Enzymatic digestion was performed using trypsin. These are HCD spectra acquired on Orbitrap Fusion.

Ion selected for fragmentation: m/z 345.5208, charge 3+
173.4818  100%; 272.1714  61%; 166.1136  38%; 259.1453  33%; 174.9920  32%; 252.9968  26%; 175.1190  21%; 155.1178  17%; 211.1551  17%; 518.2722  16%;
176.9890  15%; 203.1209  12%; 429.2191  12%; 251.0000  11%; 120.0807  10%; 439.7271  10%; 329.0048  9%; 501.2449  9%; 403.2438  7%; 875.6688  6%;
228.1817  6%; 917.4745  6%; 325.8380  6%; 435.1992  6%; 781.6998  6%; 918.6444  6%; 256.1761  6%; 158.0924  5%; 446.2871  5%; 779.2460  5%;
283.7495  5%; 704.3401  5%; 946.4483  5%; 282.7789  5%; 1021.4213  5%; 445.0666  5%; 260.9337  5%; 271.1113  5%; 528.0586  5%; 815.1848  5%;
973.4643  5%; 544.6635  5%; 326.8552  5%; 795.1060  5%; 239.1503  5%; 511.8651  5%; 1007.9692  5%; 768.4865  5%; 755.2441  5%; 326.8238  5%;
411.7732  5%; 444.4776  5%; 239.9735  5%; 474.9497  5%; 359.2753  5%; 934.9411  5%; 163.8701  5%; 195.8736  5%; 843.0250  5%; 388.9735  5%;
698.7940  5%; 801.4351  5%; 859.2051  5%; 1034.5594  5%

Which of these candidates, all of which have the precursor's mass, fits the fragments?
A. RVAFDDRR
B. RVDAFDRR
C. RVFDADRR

RVFDADRR, option C.

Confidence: confident, 99%
Identified fragments:
mz,ion
166.1136,y2^2
259.1453,y4^2
175.1190,y1
518.2722,b4
429.2191,y3-NH3
120.0807,b2-NH3^2
439.7271,y7^2
501.2449,b4-NH3
403.2438,b3
228.1817,a2
256.1761,b2
158.0924,y1-NH3
704.3401,b6
239.1503,b2-NH3